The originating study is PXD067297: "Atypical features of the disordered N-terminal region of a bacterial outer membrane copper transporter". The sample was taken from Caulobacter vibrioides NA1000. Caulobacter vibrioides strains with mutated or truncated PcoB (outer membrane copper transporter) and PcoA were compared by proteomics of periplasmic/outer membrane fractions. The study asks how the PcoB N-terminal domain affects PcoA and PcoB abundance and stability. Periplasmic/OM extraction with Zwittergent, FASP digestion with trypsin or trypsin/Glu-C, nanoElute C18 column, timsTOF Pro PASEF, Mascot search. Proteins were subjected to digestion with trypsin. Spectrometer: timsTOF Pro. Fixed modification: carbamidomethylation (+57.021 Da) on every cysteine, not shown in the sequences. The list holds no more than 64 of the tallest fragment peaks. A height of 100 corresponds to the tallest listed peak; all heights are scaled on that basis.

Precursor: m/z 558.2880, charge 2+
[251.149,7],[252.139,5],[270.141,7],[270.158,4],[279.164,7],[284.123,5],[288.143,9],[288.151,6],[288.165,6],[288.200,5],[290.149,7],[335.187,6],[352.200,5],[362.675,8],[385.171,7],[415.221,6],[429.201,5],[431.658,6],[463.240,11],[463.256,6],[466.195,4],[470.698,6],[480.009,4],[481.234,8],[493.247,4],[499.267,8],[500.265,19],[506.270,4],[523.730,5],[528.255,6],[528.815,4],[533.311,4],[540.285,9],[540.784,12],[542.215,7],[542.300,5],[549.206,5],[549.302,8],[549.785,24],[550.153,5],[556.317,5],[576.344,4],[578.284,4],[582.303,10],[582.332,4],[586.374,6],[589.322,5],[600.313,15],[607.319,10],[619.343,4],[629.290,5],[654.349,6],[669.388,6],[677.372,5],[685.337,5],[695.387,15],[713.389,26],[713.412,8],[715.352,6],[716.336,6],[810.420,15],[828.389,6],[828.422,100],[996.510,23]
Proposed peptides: {"IHTFTIDPAT": "confident"}
Modified residues: none
Theoretical neutral mass: 1114.5659 Da
Error: -4.0 ppm
Intensity explained: 46%
Bonds covered: 8 of 9
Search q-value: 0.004
Source protein: Succinate--CoA ligase [ADP-forming] subunit beta (sucC, B8GYZ1)
Protein positions: 154-163
Protein's organism: Caulobacter vibrioides
Neutral mass: 1114.561 Da
Stretches of unproven order: I1-H2
Peak annotations:
mz,ion
288.151,y3
251.149,b2
352.200,b3
499.267,b4
600.313,b5
713.389,b6
828.422,b7
463.240,b8²⁺
996.510,b9
270.141,y3-H2O
385.171,y4-H2O
582.303,b5-H2O
695.387,b6-H2O
810.420,b7-H2O
284.123,internal DPA
463.256,internal TFTI